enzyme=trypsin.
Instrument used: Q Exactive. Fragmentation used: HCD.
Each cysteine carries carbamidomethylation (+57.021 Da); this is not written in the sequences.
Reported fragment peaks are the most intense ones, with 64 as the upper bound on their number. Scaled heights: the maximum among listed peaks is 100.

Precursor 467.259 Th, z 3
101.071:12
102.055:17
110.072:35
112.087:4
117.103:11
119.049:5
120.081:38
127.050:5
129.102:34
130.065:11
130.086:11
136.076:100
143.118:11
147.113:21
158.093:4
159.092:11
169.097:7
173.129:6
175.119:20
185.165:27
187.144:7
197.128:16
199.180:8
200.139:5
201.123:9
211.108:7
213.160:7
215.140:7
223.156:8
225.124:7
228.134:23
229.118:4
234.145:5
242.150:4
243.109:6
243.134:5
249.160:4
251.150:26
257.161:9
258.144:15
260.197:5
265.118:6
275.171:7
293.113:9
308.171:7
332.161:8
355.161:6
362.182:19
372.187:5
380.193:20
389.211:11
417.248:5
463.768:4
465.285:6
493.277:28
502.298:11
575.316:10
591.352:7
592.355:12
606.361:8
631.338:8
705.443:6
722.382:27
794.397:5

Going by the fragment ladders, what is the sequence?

Precursor neutral mass is 1398.755 Da (m/z 467.259, charge state 3+).

Reading from the C-terminal end, the y series starts at water plus a proton (19.018):
y1 147.113: +128.095 = K
y2 275.171: +128.058 = Q
y3 389.211: +114.040 = N
y4 502.298: +113.087 = L/I
y5 631.338: +129.040 = E
y6 794.397: +163.059 = Y
Mass difference, last y ion to MH+: 605.37 = an unresolved gap

b series, read from the N-terminus, starting from a proton (1.007):
b2 251.150: +250.143 = a gap (could be H + L/I, in either order)
b3 380.193: +129.043 = E
b4 493.277: +113.084 = L/I
b5 606.361: +113.084 = L/I

That gives [250.143]ELLYELNQK; these steps do not settle the rest. Leu and Ile weigh the same, so both are written L.

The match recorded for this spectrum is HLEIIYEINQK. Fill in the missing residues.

250.143 Da is HL, whose residues add up to 250.143.
Whole peptide: calculated 1398.751 Da, measured 1398.755.

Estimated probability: 99%
Peak labels: 101.071 (imm. Q); 102.055 (imm. E); 110.072 (imm. H); 129.102 (y_1-H2O); 130.086 (y_1-NH3); 136.076 (imm. Y); 147.113 (y_1); 200.139 (IN-CO internal); 215.140 (LE-CO internal); 223.156 (a_2); 225.124 (LE-H2O internal); 228.134 (IN internal); 243.109 (NQ internal); 243.134 (LE internal); 251.150 (b_2); 257.161 (y_2-H2O); 258.144 (y_2-NH3); 265.118 (YE-CO internal); 275.171 (y_2); 293.113 (YE internal); 362.182 (b_3-H2O); 372.187 (y_3-NH3); 380.193 (b_3); 389.211 (y_3); 465.285 (a_4); 493.277 (b_4); 502.298 (y_4); 575.316 (y_9 2+); 606.361 (b_5); 631.338 (y_5); 794.397 (y_6)